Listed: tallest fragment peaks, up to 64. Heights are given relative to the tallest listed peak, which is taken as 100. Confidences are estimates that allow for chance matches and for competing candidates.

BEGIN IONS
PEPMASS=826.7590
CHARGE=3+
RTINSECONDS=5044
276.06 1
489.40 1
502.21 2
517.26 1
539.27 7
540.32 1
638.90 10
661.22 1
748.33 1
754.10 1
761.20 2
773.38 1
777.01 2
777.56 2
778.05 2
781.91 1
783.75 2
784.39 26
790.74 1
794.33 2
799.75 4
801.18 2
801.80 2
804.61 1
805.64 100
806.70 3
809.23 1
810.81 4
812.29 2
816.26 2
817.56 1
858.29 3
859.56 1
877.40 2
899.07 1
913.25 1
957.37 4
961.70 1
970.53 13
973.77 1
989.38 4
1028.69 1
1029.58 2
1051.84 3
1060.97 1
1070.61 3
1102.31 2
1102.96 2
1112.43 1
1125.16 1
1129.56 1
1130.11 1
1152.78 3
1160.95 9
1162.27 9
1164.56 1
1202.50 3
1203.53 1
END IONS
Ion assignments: y2 at 539.27 | y5 at 858.29 | y6 at 957.37 | y9 at 1202.50 | b9^2 at 638.90 | b13^2 at 810.81 | b16^2 at 970.53 | y4-17 at 784.39 | y2 isotope at 540.32 | y9 isotope at 1203.53
Suggested sequence: [+229.1629]-FGVQSERQDSSAVGFDYK[+229.1629]
Posterior probability: 0.99
Close rivals: nothing close
Modifications: a TMT 6/10/11-plex tag on the N-terminus and a TMT 6/10/11-plex tag on K18
Chemical formula: C104[13C]8H170N26[15N]2O35
Theoretical neutral mass: 2477.2592 Da
Intensity explained: 28%
Cleavages seen: 4 of 17
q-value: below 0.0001
Source protein: Src substrate cortactin (Cttn, Q60598)
Location: 273-290
Taxon: Mus musculus

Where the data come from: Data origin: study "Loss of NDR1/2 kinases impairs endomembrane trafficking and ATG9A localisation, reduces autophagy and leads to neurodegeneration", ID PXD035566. Sampled organism(s): Mus musculus. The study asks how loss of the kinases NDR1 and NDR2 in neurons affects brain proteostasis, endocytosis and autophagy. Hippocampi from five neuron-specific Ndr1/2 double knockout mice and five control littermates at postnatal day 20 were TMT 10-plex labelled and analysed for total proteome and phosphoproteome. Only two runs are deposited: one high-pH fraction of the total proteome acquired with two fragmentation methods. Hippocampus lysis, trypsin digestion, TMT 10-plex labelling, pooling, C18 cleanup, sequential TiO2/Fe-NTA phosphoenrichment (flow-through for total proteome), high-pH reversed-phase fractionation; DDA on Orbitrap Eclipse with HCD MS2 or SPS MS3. Sample details: strain: C57BL/6J background; material: hippocampus; time: postnatal day 20; extract: total proteome (phospho-enrichment flow-through), high-pH reversed-phase fraction; tmt mix: 5 control and 5 Ndr1/2 double knockout hippocampi; fraction: high-pH fraction 4. Proteins were digested with trypsin. Spectra were acquired by CID fragmentation; the instrument was Orbitrap Eclipse. Fragments were measured at unit resolution, so match them within 0.5 m/z.